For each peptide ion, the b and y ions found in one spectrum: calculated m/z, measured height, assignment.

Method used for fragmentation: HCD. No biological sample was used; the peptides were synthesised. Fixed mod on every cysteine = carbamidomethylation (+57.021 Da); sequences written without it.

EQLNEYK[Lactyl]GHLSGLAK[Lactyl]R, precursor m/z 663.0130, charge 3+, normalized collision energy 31
175.119 / 82 "y1";
258.108 / 100 "b2";
352.208 / 6 "y6++";
371.193 / 11 "b3";
446.272 / 10 "y3";
477.280 / 12 "y8++";
485.235 / 8 "b4";
505.791 / 13 "y9++";
586.273 / 2 "b9++";
605.849 / 18 "y10++";
614.278 / 1 "b5";
616.378 / 19 "y5";
687.380 / 59 "y11++";
703.410 / 27 "y6";
751.902 / 33 "y12++";
808.923 / 18 "y13++";
816.494 / 7 "y7";
865.465 / 13 "y14++";
953.553 / 9 "y8";
1010.574 / 35 "y9";
1210.690 / 5 "y10";
1373.754 / 4 "y11"

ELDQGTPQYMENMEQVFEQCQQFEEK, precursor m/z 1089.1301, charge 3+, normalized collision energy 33
147.113 / 39 "y1";
243.134 / 18 "b2";
276.155 / 41 "y2";
405.198 / 24 "y3";
552.266 / 89 "y4";
644.289 / 47 "b6";
680.325 / 30 "y5";
808.384 / 26 "y6";
869.400 / 17 "b8";
968.414 / 73 "y7";
1032.463 / 13 "b9";
1096.473 / 31 "y8";
1225.515 / 52 "y9";
1372.584 / 100 "y10";
1471.652 / 33 "y11";
1728.753 / 14 "y13"

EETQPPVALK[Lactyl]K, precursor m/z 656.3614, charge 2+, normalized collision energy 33
147.113 / 7 "y1";
259.092 / 13 "b2";
347.229 / 9 "y2";
360.140 / 2 "b3";
364.239 / 4 "y6++";
412.766 / 20 "y7++";
460.313 / 3 "y3";
488.199 / 1 "b4";
531.350 / 8 "y4";
630.419 / 3 "y5";
727.471 / 17 "y6";
824.524 / 100 "y7";
952.583 / 1 "y8";
1053.630 / 3 "y9"